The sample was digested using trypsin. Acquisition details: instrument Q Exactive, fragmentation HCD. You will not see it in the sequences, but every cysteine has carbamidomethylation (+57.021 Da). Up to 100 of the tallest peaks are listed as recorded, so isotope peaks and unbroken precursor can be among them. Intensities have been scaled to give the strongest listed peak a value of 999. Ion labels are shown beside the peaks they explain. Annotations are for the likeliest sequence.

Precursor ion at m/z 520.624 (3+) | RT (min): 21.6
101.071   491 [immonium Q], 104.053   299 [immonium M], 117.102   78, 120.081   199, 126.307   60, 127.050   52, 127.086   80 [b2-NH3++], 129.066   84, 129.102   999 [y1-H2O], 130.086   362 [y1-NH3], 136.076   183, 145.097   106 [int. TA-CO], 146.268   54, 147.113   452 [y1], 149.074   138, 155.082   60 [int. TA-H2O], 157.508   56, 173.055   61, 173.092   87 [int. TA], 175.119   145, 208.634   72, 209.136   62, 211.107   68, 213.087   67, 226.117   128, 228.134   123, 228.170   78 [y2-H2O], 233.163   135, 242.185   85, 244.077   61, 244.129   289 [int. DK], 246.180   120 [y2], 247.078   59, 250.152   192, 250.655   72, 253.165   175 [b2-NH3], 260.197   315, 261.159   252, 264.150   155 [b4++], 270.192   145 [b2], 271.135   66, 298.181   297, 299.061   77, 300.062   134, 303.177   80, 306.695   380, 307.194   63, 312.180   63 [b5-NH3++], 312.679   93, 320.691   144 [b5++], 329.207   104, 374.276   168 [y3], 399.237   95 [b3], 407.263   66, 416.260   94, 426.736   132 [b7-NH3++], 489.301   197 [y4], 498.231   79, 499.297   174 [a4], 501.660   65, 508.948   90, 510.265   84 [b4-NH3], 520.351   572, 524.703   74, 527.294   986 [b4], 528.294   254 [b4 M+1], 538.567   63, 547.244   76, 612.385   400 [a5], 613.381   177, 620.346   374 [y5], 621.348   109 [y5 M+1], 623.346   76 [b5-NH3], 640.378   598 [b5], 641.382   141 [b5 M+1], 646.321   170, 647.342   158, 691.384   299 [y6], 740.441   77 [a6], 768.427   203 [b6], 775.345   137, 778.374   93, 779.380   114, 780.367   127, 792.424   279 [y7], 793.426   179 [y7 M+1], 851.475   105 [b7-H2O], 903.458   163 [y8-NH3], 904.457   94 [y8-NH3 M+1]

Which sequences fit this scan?
IREQLQTAMDKVK, 99%

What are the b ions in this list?
b2, b3, b4, b5 and b6.

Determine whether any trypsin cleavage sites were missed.
Yes; the enzyme missed 2, after R2 and K11.

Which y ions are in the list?
y1, y2, y3, y4, y5, y6 and y7.

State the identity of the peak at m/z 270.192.
The peak at m/z 270.192 belongs to b2, i.e. the first 2 residues (IR), charge 1+.